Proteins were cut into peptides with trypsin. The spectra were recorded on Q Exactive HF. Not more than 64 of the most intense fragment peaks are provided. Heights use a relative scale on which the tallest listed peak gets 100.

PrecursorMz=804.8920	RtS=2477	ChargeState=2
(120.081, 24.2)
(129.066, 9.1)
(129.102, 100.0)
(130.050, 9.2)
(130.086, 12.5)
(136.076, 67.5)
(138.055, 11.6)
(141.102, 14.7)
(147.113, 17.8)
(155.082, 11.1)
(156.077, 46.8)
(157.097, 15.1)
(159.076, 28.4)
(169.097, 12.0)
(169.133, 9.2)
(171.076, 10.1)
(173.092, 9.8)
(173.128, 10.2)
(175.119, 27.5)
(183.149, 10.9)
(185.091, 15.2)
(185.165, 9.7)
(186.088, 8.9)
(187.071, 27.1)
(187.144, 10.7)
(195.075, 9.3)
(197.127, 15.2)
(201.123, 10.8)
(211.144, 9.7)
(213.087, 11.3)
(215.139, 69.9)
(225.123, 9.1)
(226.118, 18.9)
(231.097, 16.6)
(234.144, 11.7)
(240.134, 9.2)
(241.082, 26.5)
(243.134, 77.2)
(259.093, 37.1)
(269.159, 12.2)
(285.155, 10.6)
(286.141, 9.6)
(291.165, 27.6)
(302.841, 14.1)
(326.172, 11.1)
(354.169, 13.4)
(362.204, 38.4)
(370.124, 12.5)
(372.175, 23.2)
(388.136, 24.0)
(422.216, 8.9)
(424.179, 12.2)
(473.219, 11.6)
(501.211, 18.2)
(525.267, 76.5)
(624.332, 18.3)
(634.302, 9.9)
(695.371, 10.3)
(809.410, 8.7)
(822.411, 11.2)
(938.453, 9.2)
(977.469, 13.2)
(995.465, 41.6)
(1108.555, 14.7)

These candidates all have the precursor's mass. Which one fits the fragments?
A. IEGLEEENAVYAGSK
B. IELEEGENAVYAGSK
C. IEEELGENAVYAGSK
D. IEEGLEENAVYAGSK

Option C. Totals of matched b and y ions: 10 for A, 11 for B, 14 for C and 11 for D.

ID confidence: 0.99
Labelled peaks: 129.066 = internal AG, 129.102 = y1-H2O+, 130.086 = y1-NH3+, 136.076 = Y immonium, 147.113 = y1+, 159.076 = internal GE-CO, 186.088 = internal NA, 187.071 = internal GE, 215.139 = a2+, 225.123 = b2-H2O+, 231.097 = internal EE-CO, 234.144 = y2+, 241.082 = internal EE-H2O, 243.134 = b2+, 259.093 = internal EE, 285.155 = internal NAV, 291.165 = y3+, 354.169 = b3-H2O+, 362.204 = y4+, 370.124 = internal EEE-H2O, 372.175 = b3+, 388.136 = internal EEE, 473.219 = a4+, 501.211 = b4+, 525.267 = y5+, 624.332 = y6+, 695.371 = y7+, 809.410 = y8+, 938.453 = y9+, 977.469 = y10-H2O+, 995.465 = y10+, 1108.555 = y11+